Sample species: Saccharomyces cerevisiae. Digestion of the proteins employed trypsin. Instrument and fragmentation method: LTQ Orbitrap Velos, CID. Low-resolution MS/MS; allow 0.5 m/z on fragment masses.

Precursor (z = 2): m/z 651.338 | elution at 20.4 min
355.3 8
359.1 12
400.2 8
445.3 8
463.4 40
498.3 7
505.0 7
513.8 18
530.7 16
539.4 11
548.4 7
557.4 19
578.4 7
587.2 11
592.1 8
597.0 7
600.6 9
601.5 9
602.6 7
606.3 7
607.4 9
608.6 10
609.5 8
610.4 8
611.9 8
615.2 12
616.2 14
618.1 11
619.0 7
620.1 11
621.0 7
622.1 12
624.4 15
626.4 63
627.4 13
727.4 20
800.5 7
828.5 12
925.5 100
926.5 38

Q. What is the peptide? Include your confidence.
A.
1) TSSTPTTPERPK, probability 99%

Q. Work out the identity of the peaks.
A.
359.1,b4-H2O
400.2,y3
463.4,y8++
513.8,y9++
557.4,y10++ or b6-H2O
626.4,y5
627.4,y5 M+1
727.4,y6
828.5,y7
925.5,y8
926.5,y8 M+1

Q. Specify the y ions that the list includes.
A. y3, y5, y6, y7, y8 and y9.

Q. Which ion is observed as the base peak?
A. Peak at m/z 925.5, assigned y8: the last 8 residues (PTTPERPK), charge 1+.